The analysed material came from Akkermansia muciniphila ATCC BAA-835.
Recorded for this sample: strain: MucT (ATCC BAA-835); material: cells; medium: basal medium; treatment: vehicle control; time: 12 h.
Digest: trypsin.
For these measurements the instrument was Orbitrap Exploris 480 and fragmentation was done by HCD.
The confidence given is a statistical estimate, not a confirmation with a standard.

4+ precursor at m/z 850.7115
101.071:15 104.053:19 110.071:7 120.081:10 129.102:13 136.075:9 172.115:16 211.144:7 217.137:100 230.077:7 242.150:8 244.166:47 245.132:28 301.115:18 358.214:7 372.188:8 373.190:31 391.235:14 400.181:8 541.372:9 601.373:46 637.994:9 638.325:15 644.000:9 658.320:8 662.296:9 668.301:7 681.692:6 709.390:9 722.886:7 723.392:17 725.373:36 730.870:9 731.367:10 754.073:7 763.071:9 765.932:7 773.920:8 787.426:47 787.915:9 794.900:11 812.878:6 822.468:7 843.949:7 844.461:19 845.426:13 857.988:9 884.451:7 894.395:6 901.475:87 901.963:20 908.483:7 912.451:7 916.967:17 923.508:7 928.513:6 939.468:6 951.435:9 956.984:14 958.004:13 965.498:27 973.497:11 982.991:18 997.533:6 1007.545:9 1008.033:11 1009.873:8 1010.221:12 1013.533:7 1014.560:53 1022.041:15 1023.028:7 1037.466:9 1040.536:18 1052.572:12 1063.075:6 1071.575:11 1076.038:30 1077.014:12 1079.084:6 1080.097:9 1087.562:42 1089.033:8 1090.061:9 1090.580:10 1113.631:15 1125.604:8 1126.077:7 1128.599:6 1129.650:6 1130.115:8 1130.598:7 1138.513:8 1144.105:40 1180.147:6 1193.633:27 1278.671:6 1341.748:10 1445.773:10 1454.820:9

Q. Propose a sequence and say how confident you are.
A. MIQLDEPVLREHYAHILDLVINGEPLFPK
Posterior probability: 0.99

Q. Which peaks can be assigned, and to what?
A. 217.137: a2; 901.475: y8; 1014.560: y9; 787.426: y7; 244.166: y2; 601.373: y5; 1087.562: b18 2+; 1144.105: b19 2+; 725.373: b18 3+; 373.190: b3; 245.132: b2; 1193.633: b20 2+; 844.461: y15-NH3 2+; 104.053: Imm-M; 301.115: int NGE; 916.967: b15 2+; 1113.631: y10; 101.071: Imm-Q; 391.235: y3; 129.102: y1-H2O; 1052.572: y27 3+; 973.497: b16 2+; 731.367: b12 2+; 120.081: Imm-F; 1341.748: y12; 763.071: b19 3+; 136.075: Imm-Y; 1454.820: y13; 1009.873: y26 3+; 242.150: int IQ; 211.144: int PL; 110.071: Imm-H; 884.451: y8-NH3; 358.214: int PLF; 997.533: y9-NH3